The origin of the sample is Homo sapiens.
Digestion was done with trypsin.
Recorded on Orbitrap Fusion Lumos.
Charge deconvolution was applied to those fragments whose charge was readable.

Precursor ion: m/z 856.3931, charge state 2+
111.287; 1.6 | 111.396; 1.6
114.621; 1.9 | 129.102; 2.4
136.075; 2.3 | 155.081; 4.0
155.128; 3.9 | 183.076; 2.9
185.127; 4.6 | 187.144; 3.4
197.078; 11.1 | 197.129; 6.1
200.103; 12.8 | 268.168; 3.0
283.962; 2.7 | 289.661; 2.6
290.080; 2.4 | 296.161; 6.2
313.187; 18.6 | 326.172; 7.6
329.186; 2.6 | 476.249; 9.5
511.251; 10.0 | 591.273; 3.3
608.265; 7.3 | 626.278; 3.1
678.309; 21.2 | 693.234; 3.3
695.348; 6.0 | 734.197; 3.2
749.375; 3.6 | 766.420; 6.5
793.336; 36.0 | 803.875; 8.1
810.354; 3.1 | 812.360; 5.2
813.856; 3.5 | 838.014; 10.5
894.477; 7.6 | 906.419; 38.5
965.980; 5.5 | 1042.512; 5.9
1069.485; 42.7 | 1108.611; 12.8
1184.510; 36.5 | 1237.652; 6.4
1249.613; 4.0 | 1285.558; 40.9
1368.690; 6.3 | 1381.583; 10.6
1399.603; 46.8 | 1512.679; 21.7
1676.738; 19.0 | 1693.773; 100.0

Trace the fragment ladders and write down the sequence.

The precursor at m/z 856.3931, charge 2+, has a neutral mass of 1710.772 Da.

The y ladder begins at 19.018 (water plus a proton) and is read from the C-terminus:
y1 185.127: +166.109 = R(+10.01)
y3 476.249: +291.122 = a gap that could be Q + Y
y4 591.273: +115.024 = D
y5 678.309: +87.036 = S
y6 793.336: +115.027 = D
y7 906.419: +113.083 = L/I
y8 1069.485: +163.066 = Y
y9 1184.510: +115.025 = D
y10 1285.558: +101.048 = T
y12 1512.679: +227.121 = a gap that could be A + R, or L/I + N, or Q + V
Gap from the last y ion to MH+: 199.10 = a gap that could be A + Q

We read the b series from the N-terminus, starting from a proton (1.007):
b2 200.103: +199.096 = a gap that could be A + Q
b3 313.187: +113.084 = L/I
b? 1399.603: +1086.416 = a stretch of undetermined residues
Final b -> MH+ less water: 294.17 = a stretch of undetermined residues

The complement of y 1285.558 lies 114.04 from b 313.187: N
The complement of y 476.249 lies 163.07 from b 1399.603: Y
The complement of y 185.127 lies 128.06 from b 1399.603: Q

Reading, N- to C-terminus: <gap 199.096>LNTDYLDSDYQR[Label:13C(6)15N(4)] (unresolved stretches are given as masses). Any L could be I.

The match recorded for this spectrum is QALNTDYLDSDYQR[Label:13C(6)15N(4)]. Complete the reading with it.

QA accounts for the 199.096 gap (calc. 199.096).
The peptide's calculated mass is 1710.772 Da.

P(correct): 99%
Peaks accounted for: 136.075 = immonium Y, 183.076 = b2-NH3, 185.127 = y1, 200.103 = b2, 296.161 = b3-NH3, 313.187 = b3, 476.249 = y3, 511.251 = b5-NH3, 591.273 = y4, 626.278 = b6-NH3, 678.309 = y5, 793.336 = y6, 906.419 = y7, 1069.485 = y8, 1184.510 = y9, 1285.558 = y10, 1381.583 = b12-H2O, 1399.603 = b12, 1512.679 = y12